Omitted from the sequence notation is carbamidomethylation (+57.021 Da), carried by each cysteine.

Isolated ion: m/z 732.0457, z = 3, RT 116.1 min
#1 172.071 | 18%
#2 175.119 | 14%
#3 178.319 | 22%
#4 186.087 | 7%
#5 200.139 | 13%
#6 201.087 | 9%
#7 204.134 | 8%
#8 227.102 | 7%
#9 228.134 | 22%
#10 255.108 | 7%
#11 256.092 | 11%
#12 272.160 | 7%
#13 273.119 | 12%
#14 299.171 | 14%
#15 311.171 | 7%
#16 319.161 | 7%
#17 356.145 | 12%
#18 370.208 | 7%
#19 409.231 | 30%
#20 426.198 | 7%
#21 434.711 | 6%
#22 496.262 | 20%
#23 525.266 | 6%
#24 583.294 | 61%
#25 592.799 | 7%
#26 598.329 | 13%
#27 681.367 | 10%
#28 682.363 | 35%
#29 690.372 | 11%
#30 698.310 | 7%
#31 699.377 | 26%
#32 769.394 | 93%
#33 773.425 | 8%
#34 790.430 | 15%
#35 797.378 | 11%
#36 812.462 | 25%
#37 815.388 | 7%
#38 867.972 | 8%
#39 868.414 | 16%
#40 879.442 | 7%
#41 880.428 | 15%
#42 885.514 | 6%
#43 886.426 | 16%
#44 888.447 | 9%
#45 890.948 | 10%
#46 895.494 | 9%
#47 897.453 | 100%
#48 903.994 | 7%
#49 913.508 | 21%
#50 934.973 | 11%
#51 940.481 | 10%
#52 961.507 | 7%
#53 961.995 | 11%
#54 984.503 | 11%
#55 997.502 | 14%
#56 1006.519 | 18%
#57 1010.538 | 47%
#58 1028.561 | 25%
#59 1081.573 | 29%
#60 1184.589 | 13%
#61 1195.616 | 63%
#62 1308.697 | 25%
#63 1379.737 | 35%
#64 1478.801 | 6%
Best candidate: NGTDGGLTVAINALQSVSSPHR (99%)
Modified residues: none; Elemental formula: C91H152N30O33; Theoretical neutral mass: 2193.1138 Da; Share of listed intensity explained: 71%; Cleavages seen: 17 of 21; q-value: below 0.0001; Order not fixed by the main ion series: N1-G2, G5-L7, P20-H21
Fragment matches: y8 897.453, y7 769.394, y11 1195.616, y5 583.294, y9 1010.538, y13 1379.737, y6 682.363, y3 409.231, y10 1081.573, y12 1308.697, int(IN) 228.134, y4 496.262, b2 172.071, b10-H2O 868.414, b10 886.426, y8-NH3 880.428, y15^2 790.430, y1 175.119, int(AIN) 299.171, int(IN-CO) 200.139, b13 1184.589, b3 273.119, b3-NH3 256.092, y13^2 690.372, b9-H2O 797.378, y13-H2O^2 681.367, y8-H2O 879.442, int(AINA) 370.208, b8-H2O 698.310, int(GLT) 272.160, b3-H2O 255.108, int(NA) 186.087, y19^2 961.507, y18^2 903.994, b9 815.388, y14 1478.801

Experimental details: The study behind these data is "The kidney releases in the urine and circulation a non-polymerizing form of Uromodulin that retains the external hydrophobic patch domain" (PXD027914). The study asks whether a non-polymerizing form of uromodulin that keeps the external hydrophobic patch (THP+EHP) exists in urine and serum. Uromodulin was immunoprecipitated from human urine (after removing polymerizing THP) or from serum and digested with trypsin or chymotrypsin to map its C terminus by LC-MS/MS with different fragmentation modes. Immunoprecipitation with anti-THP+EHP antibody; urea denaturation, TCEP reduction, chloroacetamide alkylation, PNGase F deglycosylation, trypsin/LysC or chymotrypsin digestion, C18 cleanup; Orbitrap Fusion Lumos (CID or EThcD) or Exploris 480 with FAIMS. The sample: organism: Homo sapiens; method: Orbitrap Fusion Lumos, trypsin digest, EThcD. Protein digestion was performed with trypsin. The fragments were produced by HCD.